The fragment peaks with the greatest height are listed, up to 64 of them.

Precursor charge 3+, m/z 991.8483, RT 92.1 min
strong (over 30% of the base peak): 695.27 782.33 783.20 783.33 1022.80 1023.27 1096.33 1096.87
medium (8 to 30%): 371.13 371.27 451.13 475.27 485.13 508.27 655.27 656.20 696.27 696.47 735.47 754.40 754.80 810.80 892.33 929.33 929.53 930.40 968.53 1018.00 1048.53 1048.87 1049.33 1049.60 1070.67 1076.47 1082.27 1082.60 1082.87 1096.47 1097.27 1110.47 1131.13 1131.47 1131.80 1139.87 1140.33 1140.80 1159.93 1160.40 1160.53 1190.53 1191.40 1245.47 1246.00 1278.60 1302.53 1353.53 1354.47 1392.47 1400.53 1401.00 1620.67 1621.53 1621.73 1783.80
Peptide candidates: {"[+304.2071]-GLPYK[+114.0317]ATENDIYNFFSPLNPVR": "90%"}
Mods: a TMTpro tag on the N-terminus and glutarylation on K5
Molecular formula: C132[13C]7H206N30[15N]2O40
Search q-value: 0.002
Order not fixed by the main ion series: G1-L2, P3-Y4, K5-A6, T7-E8, N9-D10, P17-L18, P20-V21
Ions assigned:
  371.13 y3
  475.27 b2
  485.13 y4
  695.27 y6
  696.27 y6 iso1
  735.47 b4
  754.40 b10 2+
  782.33 y7
  783.20 y7 iso1
  810.80 b11 2+
  892.33 b12 2+
  929.33 y8
  1023.27 b14 2+
  1048.53 b6
  1076.47 y9
  1096.87 b15 2+
  1131.13 b16-H2O 2+
  1140.33 b16 2+
  1190.53 y10
  1191.40 y10 iso1
  1245.47 b18 2+
  1278.60 b8
  1302.53 b19 2+
  1353.53 y11
  1354.47 y11 iso1
  1400.53 b21 2+
  1620.67 b11
  1621.53 b11 iso1
  1783.80 b12

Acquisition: Species of origin: Homo sapiens. The study identifies regulators of human primed-to-naïve pluripotent stem cell reprogramming using a genome-wide CRISPR screen. The mass spectrometry part uses qPLEX-RIME to compare chromatin-bound interactors of the PRC1.3 subunit PCGF3 in primed cells, primed cells after 48 hours in 5i/L/A reprogramming medium, naïve cells and primed cells lacking PCGF3/5, multiplexed with TMT 16-plex. The sample: material: pluripotent stem cell chromatin; extract: anti-PCGF3+5 chromatin immunoprecipitation (RIME). Protein digestion was performed with trypsin. Fragmentation was carried out by CID, with Orbitrap Fusion Lumos as the instrument. Fragment masses are of low resolution, good to about 0.5 m/z.